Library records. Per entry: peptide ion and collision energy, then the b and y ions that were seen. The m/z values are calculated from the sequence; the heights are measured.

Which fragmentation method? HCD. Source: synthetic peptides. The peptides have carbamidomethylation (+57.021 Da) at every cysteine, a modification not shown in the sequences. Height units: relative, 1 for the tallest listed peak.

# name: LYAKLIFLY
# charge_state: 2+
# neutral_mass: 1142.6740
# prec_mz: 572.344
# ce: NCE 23
M/Z	Abund	ion
962.607	1.00	b8
849.523	0.88	b7
182.081	0.85	y1
867.534	0.69	y7
295.165	0.30	y2
702.455	0.30	b6
277.155	0.28	b2
481.807	0.27	b8^2
425.265	0.14	b7^2
442.234	0.14	y3
1030.597	0.12	y8
796.497	0.07	y6
589.371	0.06	b5
348.192	0.04	b3
476.287	0.02	b4
555.318	0.02	y4
515.802	0.01	y8^2

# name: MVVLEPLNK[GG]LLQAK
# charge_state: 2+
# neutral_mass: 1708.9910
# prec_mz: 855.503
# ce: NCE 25
M/Z	Abund	ion
1138.694	1.00	y9
330.185	0.29	b3
572.311	0.27	b5
1267.737	0.24	y10
740.448	0.22	y12^2
569.851	0.20	y9^2
231.116	0.18	b2
690.914	0.17	y11^2
1380.821	0.15	y11
443.269	0.14	b4
218.150	0.06	y2
346.208	0.05	y3
634.372	0.05	y10^2
459.293	0.04	y4
814.515	0.03	y6
928.557	0.03	y7
1479.889	0.03	y12
1041.641	0.02	y8
1251.713	0.02	b10
1364.797	0.02	b11

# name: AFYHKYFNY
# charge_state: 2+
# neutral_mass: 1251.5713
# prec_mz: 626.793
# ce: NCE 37
M/Z	Abund	ion
182.081	1.00	y1
219.113	0.90	b2
519.235	0.73	b4
647.330	0.71	b5
810.393	0.68	b6
536.256	0.44	b8^2
734.351	0.43	y5
296.124	0.42	y2
871.410	0.36	y6
957.462	0.32	b7
436.208	0.20	y6^2
382.176	0.19	b3
1034.473	0.06	y7
405.700	0.05	b6^2
443.193	0.05	y3

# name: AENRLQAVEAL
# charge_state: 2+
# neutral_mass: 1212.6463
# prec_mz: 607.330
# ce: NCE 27
M/Z	Abund	ion
882.479	1.00	b8
1011.522	0.97	b9
506.265	0.65	b9^2
783.411	0.60	b7
203.139	0.58	y2
712.374	0.43	b6
132.102	0.38	y1
441.743	0.33	b8^2
1082.559	0.31	b10
392.209	0.29	b7^2
332.182	0.19	y3
541.783	0.19	b10^2
201.087	0.16	b2
584.315	0.10	b5
356.690	0.06	b6^2
471.231	0.06	b4
1013.574	0.05	y9
431.250	0.03	y4
502.287	0.03	y5
630.346	0.01	y6

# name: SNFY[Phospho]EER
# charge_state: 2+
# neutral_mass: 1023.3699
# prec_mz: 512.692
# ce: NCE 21
M/Z	Abund	ion
823.302	1.00	y5
202.082	0.63	b2
676.234	0.54	y4
412.155	0.47	y5^2
433.204	0.21	y3
469.176	0.19	y6^2
304.162	0.11	y2
349.151	0.11	b3
175.119	0.09	y1
592.180	0.04	b4
721.223	0.02	b5
850.266	0.02	b6
937.345	0.02	y6

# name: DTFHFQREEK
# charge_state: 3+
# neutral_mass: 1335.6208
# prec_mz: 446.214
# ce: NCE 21
M/Z	Abund	ion
560.780	1.00	y8^2
487.246	0.47	y7^2
531.244	0.27	b8^2
418.717	0.18	y6^2
217.082	0.17	b2
595.765	0.14	b9^2
276.155	0.10	y2
611.304	0.06	y9^2
147.113	0.05	y1
345.182	0.03	y5^2
405.198	0.03	y3
501.209	0.03	b4
836.426	0.03	y6
466.722	0.01	b7^2
648.278	0.01	b5
689.358	0.01	y5

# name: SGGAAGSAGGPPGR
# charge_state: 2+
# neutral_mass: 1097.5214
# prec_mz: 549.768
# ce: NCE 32
M/Z	Abund	ion
755.379	1.00	y9
540.289	0.65	y6
826.417	0.63	y10
202.082	0.41	b3
611.326	0.38	y7
273.119	0.30	b4
698.358	0.30	y8
426.246	0.19	y4
344.156	0.16	b5
483.267	0.15	y5
145.061	0.06	b2
897.454	0.05	y11
175.119	0.03	y1
329.193	0.03	y3
954.475	0.03	y12
232.140	0.02	y2

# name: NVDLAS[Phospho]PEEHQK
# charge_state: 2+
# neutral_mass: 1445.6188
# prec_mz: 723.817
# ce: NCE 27
M/Z	Abund	ion
329.146	1.00	b3
767.368	0.93	y6
214.119	0.86	b2
1005.404	0.67	y8
1233.515	0.67	y10
934.367	0.47	y7
617.261	0.46	y10^2
442.230	0.37	b4
1118.488	0.26	y9
412.230	0.18	y3
147.113	0.14	y1
513.267	0.14	b5
559.748	0.14	y9^2

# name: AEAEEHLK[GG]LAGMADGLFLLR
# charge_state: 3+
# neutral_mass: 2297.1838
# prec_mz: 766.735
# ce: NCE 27
M/Z	Abund	ion
904.525	1.00	y8
1092.587	0.67	y10
833.488	0.57	y7
201.087	0.40	b2
718.461	0.38	y6
1163.624	0.33	y11
1049.559	0.31	y18^2
1035.566	0.29	y9
697.840	0.28	b12^2
548.355	0.27	y4
1022.490	0.26	b8
603.809	0.22	b10^2
733.359	0.21	b13^2
272.124	0.20	b3
175.119	0.19	y1
401.287	0.15	y3
568.291	0.14	b9^2
819.383	0.14	b15^2